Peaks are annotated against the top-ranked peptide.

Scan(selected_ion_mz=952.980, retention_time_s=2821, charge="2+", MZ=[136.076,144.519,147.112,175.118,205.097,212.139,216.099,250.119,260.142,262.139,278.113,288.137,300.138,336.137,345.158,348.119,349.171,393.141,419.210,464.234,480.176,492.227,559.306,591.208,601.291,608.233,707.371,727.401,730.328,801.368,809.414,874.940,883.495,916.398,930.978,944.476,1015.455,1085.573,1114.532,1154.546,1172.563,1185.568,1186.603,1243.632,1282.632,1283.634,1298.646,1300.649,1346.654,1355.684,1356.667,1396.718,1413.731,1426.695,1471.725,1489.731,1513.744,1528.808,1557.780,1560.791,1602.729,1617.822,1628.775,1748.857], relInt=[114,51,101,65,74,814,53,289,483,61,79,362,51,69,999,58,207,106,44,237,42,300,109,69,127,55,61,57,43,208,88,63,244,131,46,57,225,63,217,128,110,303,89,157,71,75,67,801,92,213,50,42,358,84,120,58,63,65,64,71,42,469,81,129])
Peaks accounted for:
147.112 → y1
262.139 → y2
349.171 → y3
559.306 → y5
727.401 → y7
883.495 → y8
1186.603 → y11
1243.632 → y12
1300.649 → y13
1413.731 → y14
707.371 → y14(2+)
1560.791 → y15
1617.822 → y16
809.414 → y16(2+)
1748.857 → y17
874.940 → y17(2+)
288.137 → b2
345.158 → b3
492.227 → b4
1346.654 → b13
1282.632 → y13-H2O
1283.634 → y13-NH3
1396.718 → y14-NH3
260.142 → a2
464.234 → a4
944.476 → prec-NH3(2+)
205.097 → int. GF
216.099 → int. GGT
336.137 → int. MGF
Putative peptide: (cam)-VMGFIGGTSDRPAPISDK (0.85)
Modifications: carbamidomethylation on the N-terminus
Molecular formula: C82H133N23O27S
Calculated monoisotopic mass: 1903.9462 Da
Share of listed intensity explained: 58%
Bond coverage: 13 of 17
Protein match: Transcription termination/antitermination protein NusG (nusG, P0AFG1)
Protein positions: 89-106

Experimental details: In terms of species, the sample is from Escherichia coli. Digestion protease: trypsin. These are HCD spectra acquired on Q Exactive.